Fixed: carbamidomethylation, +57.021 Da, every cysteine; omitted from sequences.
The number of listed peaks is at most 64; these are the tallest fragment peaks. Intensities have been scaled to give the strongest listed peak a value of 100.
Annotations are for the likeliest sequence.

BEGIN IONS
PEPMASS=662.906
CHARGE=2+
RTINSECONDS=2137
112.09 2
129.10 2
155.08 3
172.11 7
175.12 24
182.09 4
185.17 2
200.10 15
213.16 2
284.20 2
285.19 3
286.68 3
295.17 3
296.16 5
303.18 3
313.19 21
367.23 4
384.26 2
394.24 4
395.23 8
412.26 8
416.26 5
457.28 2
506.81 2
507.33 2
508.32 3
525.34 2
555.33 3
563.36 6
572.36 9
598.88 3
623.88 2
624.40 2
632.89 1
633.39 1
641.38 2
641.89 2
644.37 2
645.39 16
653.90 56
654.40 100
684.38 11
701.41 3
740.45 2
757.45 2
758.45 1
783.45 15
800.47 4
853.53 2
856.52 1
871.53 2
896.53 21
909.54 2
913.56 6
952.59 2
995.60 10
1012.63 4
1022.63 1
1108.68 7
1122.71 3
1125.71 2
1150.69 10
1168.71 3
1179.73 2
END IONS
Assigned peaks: {"112.09": "immonium R-NH3", "172.11": "a2", "175.12": "y1", "182.09": "b2-H2O", "185.17": "int(LV-CO)", "200.10": "b2", "213.16": "int(LV)", "284.20": "int(ALV)", "285.19": "a3", "295.17": "b3-H2O", "296.16": "b3-NH3", "303.18": "y2", "313.19": "b3", "384.26": "a4", "394.24": "b4-H2O", "395.23": "b4-NH3", "412.26": "b4", "416.26": "y3", "457.28": "y7^2", "506.81": "y8^2", "507.33": "b5-H2O", "508.32": "b5-NH3", "525.34": "b5", "555.33": "y4-NH3", "563.36": "y9^2", "572.36": "y4", "598.88": "y10^2", "653.90": "parent-H2O^2", "654.40": "parent-NH3^2", "684.38": "y5-NH3", "701.41": "y5", "783.45": "y6-NH3", "800.47": "y6", "896.53": "y7-NH3", "913.56": "y7", "995.60": "y8-NH3", "1012.63": "y8", "1022.63": "b9", "1108.68": "y9-NH3", "1122.71": "a10", "1125.71": "y9", "1150.69": "b10"}
Sequences that fit:
* QALVLVERLQR (0.99)
Modifications: none; Molecular formula: C58H105N19O16; Monoisotopic mass: 1323.7987 Da; Explained intensity: 87%; Cleavages seen: 10 of 10; Neutral mass: 1323.797 Da; Residues the ladder does not order: none

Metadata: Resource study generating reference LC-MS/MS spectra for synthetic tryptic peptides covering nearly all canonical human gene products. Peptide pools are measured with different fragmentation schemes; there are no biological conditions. Conditions of this sample: run type: standard. Precursor fragmentation: HCD. Sample: chemically synthesised peptides.